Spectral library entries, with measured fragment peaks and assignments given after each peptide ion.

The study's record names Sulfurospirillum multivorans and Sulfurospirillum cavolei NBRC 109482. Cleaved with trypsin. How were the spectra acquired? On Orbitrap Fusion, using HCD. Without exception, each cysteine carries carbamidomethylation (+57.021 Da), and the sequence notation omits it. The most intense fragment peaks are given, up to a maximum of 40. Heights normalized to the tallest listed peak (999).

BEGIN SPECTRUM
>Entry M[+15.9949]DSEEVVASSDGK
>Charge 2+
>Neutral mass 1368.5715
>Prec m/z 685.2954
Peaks
129.102 : 115 y1-H2O
191.085 : 79
199.071 : 241 b2-CH4SO
204.134 : 285 y2
217.064 : 224
245.059 : 82 b2-H2O
263.070 : 881 b2
286.103 : 69 b3-CH4SO
319.161 : 144 y3
322.187 : 94
332.091 : 142 b3-H2O
346.124 : 105 int SEE
350.102 : 271 b3
406.193 : 266 y4
445.193 : 65 int SEEV
461.134 : 134 b4-H2O
479.144 : 151 b4
493.225 : 575 y5
546.252 : 76 y6-H2O
564.263 : 999 y6
590.177 : 76 b5-H2O
608.187 : 227 b5
616.768 : 102
643.257 : 71 b6-CH4SO
644.289 : 86
653.294 : 188 parent-CH4SO^2
663.331 : 999 y7
676.286 : 81 parent-H2O^2
689.246 : 90 b6-H2O
707.256 : 176 b6
762.400 : 589 y8
805.377 : 69
873.432 : 76 y9-H2O
891.443 : 529 y9
1002.475 : 75 y10-H2O
1020.485 : 371 y10
1089.507 : 111 y11-H2O
1107.517 : 458 y11
1222.544 : 136 y12
1232.530 : 78
END SPECTRUM
Probability correct: 99%

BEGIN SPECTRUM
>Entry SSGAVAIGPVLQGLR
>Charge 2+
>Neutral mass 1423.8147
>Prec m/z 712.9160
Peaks
129.102 : 47
173.128 : 60
173.453 : 106
175.119 : 73 y1
201.123 : 39
214.082 : 74 b3-H2O
217.082 : 124
228.134 : 38 int GAV
232.093 : 116 b3
275.135 : 89 a4
285.119 : 63 b4-H2O
300.119 : 101
303.130 : 240 b4
318.129 : 77
357.177 : 42
371.192 : 49
374.167 : 58
374.203 : 69 a5
384.187 : 102 b5-H2O
402.198 : 122 b5
428.214 : 44
435.202 : 59
437.214 : 51
445.240 : 47 a6
455.225 : 117 b6-H2O
473.235 : 147 b6
550.230 : 46
663.313 : 57
762.382 : 48
763.386 : 58
782.489 : 365 y7
839.510 : 999 y8
877.410 : 48
878.412 : 107
952.594 : 423 y9
1006.451 : 97
1007.454 : 241
1023.631 : 558 y10
1106.522 : 66
1122.699 : 145 y11
END SPECTRUM
Probability correct: 99%

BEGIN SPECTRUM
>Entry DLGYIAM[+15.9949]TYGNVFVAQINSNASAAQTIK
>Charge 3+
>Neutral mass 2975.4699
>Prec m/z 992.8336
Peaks
120.081 : 531 imm F
129.102 : 143 y1-H2O
130.086 : 93 y1-NH3
136.076 : 215 imm Y
147.113 : 218 y1
159.092 : 122
173.451 : 261
200.103 : 199 int AQ
201.123 : 114 a2
221.092 : 107 int GY
229.118 : 152 b2
252.109 : 156
286.140 : 310 b3
323.146 : 132
361.244 : 155 y3
421.208 : 168 a4
449.203 : 294 b4
489.303 : 144 y4
560.340 : 180 y5
562.288 : 158 b5
631.378 : 123 y6
633.325 : 104 b6
657.806 : 254
718.410 : 316 y7
731.341 : 101
753.325 : 108
780.360 : 100 b7
789.448 : 190 y8
903.490 : 184 y9
990.522 : 343 y10
1087.542 : 148 y11-NH3
1104.566 : 999 y11
1215.538 : 139 b11
1217.649 : 372 y12
1222.612 : 106
1314.604 : 374 b12
1328.685 : 129 y13-NH3
1345.709 : 139 y13
1416.745 : 219 y14
1461.671 : 99 b13
END SPECTRUM
Probability correct: 99%